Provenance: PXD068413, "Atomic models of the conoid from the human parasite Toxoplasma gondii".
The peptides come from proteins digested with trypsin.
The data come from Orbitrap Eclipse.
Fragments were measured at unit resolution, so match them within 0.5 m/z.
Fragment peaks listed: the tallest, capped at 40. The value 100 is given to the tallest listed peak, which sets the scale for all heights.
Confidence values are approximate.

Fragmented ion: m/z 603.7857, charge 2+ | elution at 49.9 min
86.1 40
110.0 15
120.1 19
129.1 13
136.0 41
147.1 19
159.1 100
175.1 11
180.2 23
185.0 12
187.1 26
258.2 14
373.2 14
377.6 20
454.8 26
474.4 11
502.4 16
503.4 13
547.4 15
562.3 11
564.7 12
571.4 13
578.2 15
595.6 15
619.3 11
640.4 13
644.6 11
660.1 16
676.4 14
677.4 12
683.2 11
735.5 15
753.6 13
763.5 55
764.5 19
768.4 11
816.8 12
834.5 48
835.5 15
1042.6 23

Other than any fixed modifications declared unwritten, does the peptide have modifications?
Modifications to report: none.

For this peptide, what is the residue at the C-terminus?
K (lysine).

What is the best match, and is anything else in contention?
DAWASASELEK (0.99)

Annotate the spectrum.
imm L/I 86.1 | y1-18 129.1 | y1 147.1 | b2 187.1 | y2-18 258.2 | b3 373.2 | y6 676.4 | y7 763.5 | y7 isotope 764.5 | y8 834.5 | y8 isotope 835.5

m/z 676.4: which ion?
m/z 676.4, ion y6, the last 6 residues (ASELEK), charge 1+.

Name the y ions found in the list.
y1, y6, y7 and y8.

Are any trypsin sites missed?
Zero.

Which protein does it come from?
Uncharacterized protein (TGME49_219710, S8FZD4), residues 423 to 433.